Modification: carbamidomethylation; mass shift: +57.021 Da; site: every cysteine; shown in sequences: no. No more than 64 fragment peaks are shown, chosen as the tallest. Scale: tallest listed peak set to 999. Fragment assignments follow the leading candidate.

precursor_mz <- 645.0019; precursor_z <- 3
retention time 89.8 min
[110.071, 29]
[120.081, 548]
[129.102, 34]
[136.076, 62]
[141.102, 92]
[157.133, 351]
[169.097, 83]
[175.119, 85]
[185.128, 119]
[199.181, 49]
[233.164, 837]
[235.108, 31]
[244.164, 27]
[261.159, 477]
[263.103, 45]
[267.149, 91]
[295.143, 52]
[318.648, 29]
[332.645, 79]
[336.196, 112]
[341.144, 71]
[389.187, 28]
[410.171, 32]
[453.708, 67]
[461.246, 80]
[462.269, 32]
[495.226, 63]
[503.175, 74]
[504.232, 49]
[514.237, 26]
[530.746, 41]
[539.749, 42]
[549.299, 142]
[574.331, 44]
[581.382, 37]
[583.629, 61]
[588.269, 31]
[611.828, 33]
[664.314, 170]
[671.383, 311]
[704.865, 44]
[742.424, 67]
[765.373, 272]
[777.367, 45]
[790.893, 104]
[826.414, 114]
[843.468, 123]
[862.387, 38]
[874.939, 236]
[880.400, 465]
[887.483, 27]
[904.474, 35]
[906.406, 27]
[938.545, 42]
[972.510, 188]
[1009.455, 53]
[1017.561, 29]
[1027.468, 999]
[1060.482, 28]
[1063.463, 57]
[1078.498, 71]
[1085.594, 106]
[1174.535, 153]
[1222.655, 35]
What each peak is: 175.119 y1 +R, 461.246 y4 +TAN, 574.331 y5 +L, 671.383 y6 +P, 336.196 y6 2+, 742.424 y7 +A, 843.468 y8 +T, 972.510 y9 +E, 1085.594 y10 +I, 1222.655 y11 +H, 611.828 y11 2+, 704.865 y12 2+ +W, 790.893 y14 2+ +GD, 826.414 y15 2+ +A, 874.939 y16 2+ +P, 583.629 y16 3+, 185.128 b2 +AL, 157.133 a2, 341.144 internal PAGD, 110.071 immonium H
Plausible peptides: {"ALPAGDWHIETAPLTANR": "secure"}
Modifications: none
Molecular formula: C86H133N25O26
Calculated mass: 1931.9854 Da
Error: -0.8 ppm
Share of listed intensity explained: 29%
Backbone bonds with an ion: 13 of 17
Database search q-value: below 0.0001
Stretches of unproven order: A1-L2, G5-D6, T15-N17
Likely also present: IFFDTDSSSIR/2 at m/z 644.31, with 261.159 b2, 462.269 y4, 549.299 y5, 765.373 y7, 880.400 y8, 1027.468 y9, 1174.535 y10

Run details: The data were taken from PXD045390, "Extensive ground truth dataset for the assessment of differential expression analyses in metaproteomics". The sample was digested using trypsin. Fragmentation by HCD; spectra measured on Orbitrap Exploris 480.